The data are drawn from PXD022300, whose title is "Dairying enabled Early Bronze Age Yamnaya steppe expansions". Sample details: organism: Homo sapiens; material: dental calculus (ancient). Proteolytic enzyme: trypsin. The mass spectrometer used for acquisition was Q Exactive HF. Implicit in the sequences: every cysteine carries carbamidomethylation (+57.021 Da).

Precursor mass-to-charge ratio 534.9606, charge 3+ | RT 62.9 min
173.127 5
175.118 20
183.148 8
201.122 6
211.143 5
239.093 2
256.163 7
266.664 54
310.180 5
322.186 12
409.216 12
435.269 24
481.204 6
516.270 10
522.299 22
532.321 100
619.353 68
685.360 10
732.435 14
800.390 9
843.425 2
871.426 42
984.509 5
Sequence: ATVHLYN[Deamidated]ALSPLFR
Estimated confidence: 0.50
Close rivals: ATVHLYN[Deamidated]ALSPIFR - 0.50
Observed mass: 1601.860 Da
Peak assignments for the first candidate:
* 173.127 = int TV-CO
* 175.118 = y1+
* 183.148 = int PL-CO
* 201.122 = int TV
* 211.143 = int PL
* 266.664 = y4++
* 310.180 = y5++
* 322.186 = y2+
* 409.216 = b4+
* 435.269 = y3+
* 522.299 = b5+
* 532.321 = y4+
* 619.353 = y5+
* 685.360 = b6+
* 732.435 = y6+
* 800.390 = b7+
* 843.425 = a8+
* 871.426 = b8+
* 984.509 = b9+